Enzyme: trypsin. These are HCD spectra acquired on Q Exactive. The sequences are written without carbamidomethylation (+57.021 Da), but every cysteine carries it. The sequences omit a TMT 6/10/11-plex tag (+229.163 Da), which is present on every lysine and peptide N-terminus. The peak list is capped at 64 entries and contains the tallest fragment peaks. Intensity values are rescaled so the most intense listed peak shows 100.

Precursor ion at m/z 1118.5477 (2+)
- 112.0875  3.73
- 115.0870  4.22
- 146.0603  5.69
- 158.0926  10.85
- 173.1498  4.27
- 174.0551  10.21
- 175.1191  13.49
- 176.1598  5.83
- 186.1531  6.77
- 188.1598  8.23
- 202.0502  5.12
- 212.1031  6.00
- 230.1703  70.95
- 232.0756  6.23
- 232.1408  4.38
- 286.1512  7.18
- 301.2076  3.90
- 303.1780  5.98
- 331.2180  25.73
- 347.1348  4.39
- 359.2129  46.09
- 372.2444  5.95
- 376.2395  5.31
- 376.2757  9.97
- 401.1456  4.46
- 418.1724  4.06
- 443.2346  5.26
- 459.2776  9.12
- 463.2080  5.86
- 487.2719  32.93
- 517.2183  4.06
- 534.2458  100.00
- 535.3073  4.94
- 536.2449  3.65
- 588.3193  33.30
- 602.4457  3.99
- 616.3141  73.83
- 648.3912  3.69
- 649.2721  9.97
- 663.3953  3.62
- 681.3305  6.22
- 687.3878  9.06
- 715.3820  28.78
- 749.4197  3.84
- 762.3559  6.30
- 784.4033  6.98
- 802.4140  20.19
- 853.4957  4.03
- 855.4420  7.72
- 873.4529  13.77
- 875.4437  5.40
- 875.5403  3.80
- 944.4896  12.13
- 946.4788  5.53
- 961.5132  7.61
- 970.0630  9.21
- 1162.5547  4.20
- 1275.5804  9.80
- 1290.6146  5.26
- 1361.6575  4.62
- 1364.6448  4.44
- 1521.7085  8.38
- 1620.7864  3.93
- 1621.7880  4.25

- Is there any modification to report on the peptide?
  Yes, the peptide has dioxidation on W8.

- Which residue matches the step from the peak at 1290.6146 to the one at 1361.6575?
  The gap comes to 71.0429. The residue that fits is alanine (A), residue mass 71.0371.

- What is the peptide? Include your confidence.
  EQEVSAAW(diox)QALLDACAGR
Confidence: 90%

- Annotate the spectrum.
  112.0875 R-NH3 immonium
158.0926 y1-NH3+
175.1191 y1+
230.1703 whole tag
232.0756 internal AC
232.1408 y2+
286.1512 y3-NH3+
303.1780 y3+
331.2180 a1+
347.1348 internal W(diox)Q
359.2129 b1+
418.1724 internal AW(diox)Q
459.2776 a2+
463.2080 y4+
487.2719 b2+
517.2183 y5-NH3+
534.2458 y5+
588.3193 a3+
616.3141 b3+
649.2721 y6+
687.3878 a4+
715.3820 b4+
762.3559 y7+
784.4033 b5-H2O+
802.4140 b5+
855.4420 b6-H2O+
873.4529 b6+
875.4437 y8+
944.4896 b7+
946.4788 y9+
1162.5547 b8+
1275.5804 y11-NH3+
1290.6146 b9+
1361.6575 b10+
1521.7085 y14+
1620.7864 y15+
1621.7880 y15+ isotope

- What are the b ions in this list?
  b1, b2, b3, b4, b5, b6, b7, b8, b9 and b10.